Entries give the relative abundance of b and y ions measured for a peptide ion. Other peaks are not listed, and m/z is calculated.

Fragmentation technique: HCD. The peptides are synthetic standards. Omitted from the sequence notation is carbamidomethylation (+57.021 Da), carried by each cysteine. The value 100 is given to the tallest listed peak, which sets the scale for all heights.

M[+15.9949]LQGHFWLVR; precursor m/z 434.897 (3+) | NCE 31
1. 175.1190 39 "y1"
2. 261.1267 4 "b2"
3. 274.1874 29 "y2"
4. 287.1790 2 "y4^2+"
5. 292.1365 1 "b5^2+"
6. 360.7132 4 "y5^2+"
7. 387.2714 84 "y3"
8. 429.2427 27 "y6^2+"
9. 446.2068 12 "b4"
10. 457.7534 14 "y7^2+"
11. 521.7827 7 "y8^2+"
12. 573.3508 100 "y4"
13. 578.3247 6 "y9^2+"
14. 720.4191 66 "y5"
15. 857.4781 11 "y6"
16. 914.4995 10 "y7"

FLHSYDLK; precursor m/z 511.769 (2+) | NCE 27
1. 147.1128 23 "y1"
2. 260.1969 100 "y2"
3. 261.1598 10 "b2"
4. 375.2238 2 "y3"
5. 381.6927 95 "y6^2+"
6. 398.2187 27 "b3"
7. 438.2347 18 "y7^2+"
8. 485.2507 6 "b4"
9. 538.2871 5 "y4"
10. 625.3192 28 "y5"
11. 648.3140 1 "b5"
12. 762.3781 43 "y6"
13. 763.3409 50 "b6"
14. 875.4622 3 "y7"
15. 876.4250 5 "b7"

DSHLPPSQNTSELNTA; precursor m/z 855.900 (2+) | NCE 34
1. 191.1026 21 "y2"
2. 305.1456 9 "y3"
3. 340.1252 100 "b3"
4. 453.2092 60 "b4"
5. 539.2516 13 "b10^2+"
6. 550.2620 13 "b5"
7. 862.4053 13 "b8"
8. 976.4483 12 "b9"
9. 1164.5280 12 "b11"
10. 1293.5706 10 "b12"

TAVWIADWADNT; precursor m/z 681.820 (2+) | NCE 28
1. 120.0655 33 "y1"
2. 173.0921 100 "b2"
3. 234.1084 26 "y2"
4. 272.1605 67 "b3"
5. 349.1354 8 "y3"
6. 420.1725 11 "y4"
7. 458.2398 72 "b4"
8. 571.3239 42 "b5"
9. 606.2518 18 "y5"
10. 642.3610 16 "b6"
11. 757.3879 13 "b7"
12. 792.3159 10 "y7"
13. 943.4672 9 "b8"
14. 1091.4792 13 "y9"

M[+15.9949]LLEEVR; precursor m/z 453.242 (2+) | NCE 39
1. 175.1190 56 "y1"
2. 261.1267 18 "b2"
3. 274.1874 100 "y2"
4. 323.1819 1 "y5^2+"
5. 374.2108 8 "b3"
6. 403.2299 32 "y3"
7. 532.2725 53 "y4"
8. 645.3566 74 "y5"
9. 758.4407 16 "y6"

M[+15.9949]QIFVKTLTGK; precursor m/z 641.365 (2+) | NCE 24
1. 147.1128 10 "y1"
2. 204.1343 14 "y2"
3. 276.1013 56 "b2"
4. 305.1819 16 "y3"
5. 389.1853 56 "b3"
6. 418.2660 5 "y4"
7. 503.8184 4 "y9^2+"
8. 519.3137 12 "y5"
9. 536.2537 14 "b4"
10. 635.3221 16 "b5"
11. 647.4086 28 "y6"
12. 746.4771 22 "y7"
13. 864.4648 3 "b7"
14. 893.5455 100 "y8"
15. 977.5488 9 "b8"
16. 1006.6295 61 "y9"
17. 1078.5966 6 "b9"
18. 1134.6881 5 "y10"
19. 1135.6180 5 "b10"

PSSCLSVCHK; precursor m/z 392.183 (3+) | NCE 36
1. 147.1128 71 "y1"
2. 185.0921 47 "b2"
3. 272.1241 30 "b3"
4. 284.1717 97 "y2"
5. 432.1548 70 "b4"
6. 444.2024 100 "y3"
7. 543.2708 41 "y4"
8. 545.2388 6 "b5"
9. 630.3028 79 "y5"
10. 743.3868 18 "y6"